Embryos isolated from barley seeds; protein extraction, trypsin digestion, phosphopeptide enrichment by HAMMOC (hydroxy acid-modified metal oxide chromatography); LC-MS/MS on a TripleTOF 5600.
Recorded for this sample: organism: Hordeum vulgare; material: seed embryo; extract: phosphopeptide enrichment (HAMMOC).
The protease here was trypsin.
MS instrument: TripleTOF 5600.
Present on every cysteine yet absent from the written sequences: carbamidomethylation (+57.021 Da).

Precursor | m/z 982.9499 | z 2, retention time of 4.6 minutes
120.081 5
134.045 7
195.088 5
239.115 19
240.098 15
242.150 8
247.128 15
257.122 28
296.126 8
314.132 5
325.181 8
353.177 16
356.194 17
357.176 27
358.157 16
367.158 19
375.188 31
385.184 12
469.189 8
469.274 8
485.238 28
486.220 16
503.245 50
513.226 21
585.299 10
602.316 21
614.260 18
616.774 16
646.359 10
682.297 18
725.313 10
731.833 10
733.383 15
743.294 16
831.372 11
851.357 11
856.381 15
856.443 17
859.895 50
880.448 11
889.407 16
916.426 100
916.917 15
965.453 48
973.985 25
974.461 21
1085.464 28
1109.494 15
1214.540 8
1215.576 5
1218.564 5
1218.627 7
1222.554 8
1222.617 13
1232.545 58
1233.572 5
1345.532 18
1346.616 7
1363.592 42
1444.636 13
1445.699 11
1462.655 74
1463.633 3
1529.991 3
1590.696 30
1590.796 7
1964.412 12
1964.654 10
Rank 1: DPTAQTELDNFMVQQLD
Assignment confidence: 80%
Also possible: DPTAQTEIDNFMVQQLD 20%
Mass alone cannot separate the I and L versions.
Precursor neutral mass: 1963.885 Da
Annotated peaks for the leading candidate:
134.045  y1
247.128  y2
375.188  y3
503.245  y4
602.316  y5
1109.494  y9
1222.554  y10
314.132  b3
513.226  b5
1085.464  b10
1232.545  b11
1363.592  b12
1462.655  b13
1590.696  b14
357.176  y3-H2O
358.157  y3-NH3
485.238  y4-H2O
486.220  y4-NH3
585.299  y5-NH3
296.126  b3-H2O
367.158  b4-H2O
725.313  b7-H2O
1214.540  b11-H2O
1444.636  b13-H2O
242.150  int. QL
257.122  int. QQ
356.194  int. VQQ
469.274  int. VQQL
120.081  immonium F